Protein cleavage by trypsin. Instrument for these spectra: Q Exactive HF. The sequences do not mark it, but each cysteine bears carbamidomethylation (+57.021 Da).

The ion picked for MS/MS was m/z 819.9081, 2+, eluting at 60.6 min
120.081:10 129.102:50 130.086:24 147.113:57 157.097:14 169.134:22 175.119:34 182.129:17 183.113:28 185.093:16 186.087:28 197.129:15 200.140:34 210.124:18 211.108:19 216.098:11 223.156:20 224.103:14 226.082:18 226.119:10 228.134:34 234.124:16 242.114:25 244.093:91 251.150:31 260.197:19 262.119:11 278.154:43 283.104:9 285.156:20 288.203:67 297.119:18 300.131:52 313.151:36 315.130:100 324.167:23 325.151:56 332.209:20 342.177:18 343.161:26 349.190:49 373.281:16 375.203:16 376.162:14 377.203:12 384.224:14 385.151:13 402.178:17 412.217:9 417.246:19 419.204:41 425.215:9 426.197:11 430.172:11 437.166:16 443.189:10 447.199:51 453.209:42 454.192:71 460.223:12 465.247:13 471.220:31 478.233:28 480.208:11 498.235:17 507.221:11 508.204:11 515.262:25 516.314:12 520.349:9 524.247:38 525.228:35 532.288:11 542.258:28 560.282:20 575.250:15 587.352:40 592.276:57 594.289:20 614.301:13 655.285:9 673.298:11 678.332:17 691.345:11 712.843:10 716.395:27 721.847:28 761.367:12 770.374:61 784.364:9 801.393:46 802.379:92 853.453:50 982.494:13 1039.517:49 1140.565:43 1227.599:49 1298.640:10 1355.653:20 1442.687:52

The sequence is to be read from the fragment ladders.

Precursor at m/z 819.9081 and 2+, hence neutral mass 1637.802 Da.

y ladder (C-terminus first), start = water + proton (19.018):
y1 175.119: +156.101 = R
y2 288.203: +113.084 = L/I
y3 417.246: +129.043 = E
y4 516.314: +99.068 = V
y5 587.352: +71.038 = A
y6 716.395: +129.043 = E
y7 853.453: +137.058 = H
y8 982.494: +129.041 = E
y9 1039.517: +57.023 = G
y10 1140.565: +101.048 = T
y11 1227.599: +87.034 = S
y12 1298.640: +71.041 = A
y13 1355.653: +57.013 = G
y14 1442.687: +87.034 = S
Interval from the last y ion to the full peptide (MH+): 196.12 = a gap consistent with P + V

Reading the b ions from the N-terminus, with a proton (1.007) as the start:
b2 197.129: +196.122 = a gap consistent with P + V
b ion 412.217: +215.088 = a gap consistent with N + T, or Q + S

These steps get as far as (196.122 Da)SGASTGEHEAVELR, leaving the gaps open. Mass does not tell L from I, so L stands for either.

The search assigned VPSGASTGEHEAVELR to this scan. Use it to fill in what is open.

196.122 = VP (calculated 196.121)
Whole peptide: calculated 1637.801 Da, measured 1637.802.

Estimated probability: 99%
Fragment annotation: y(1) (175.119), y(2) (288.203), y(3) (417.246), y(4) (516.314), y(5) (587.352), y(6) (716.395), y(7) (853.453), y(8) (982.494), y(9) (1039.517), y(10) (1140.565), y(11) (1227.599), y(11)^2+ (614.301), y(12) (1298.640), y(13) (1355.653), y(13)^2+ (678.332), y(14) (1442.687), y(14)^2+ (721.847), y(15)^2+ (770.374), b(2) (197.129), b(5) (412.217), y(14)-H2O^2+ (712.843), y(15)-H2O^2+ (761.367), b(10)-H2O^2+ (453.209), a(2) (169.134), a(5) (384.224), internal SGA (216.098), internal PSG-H2O (224.103), internal PSG (242.114), internal PSGA (313.151)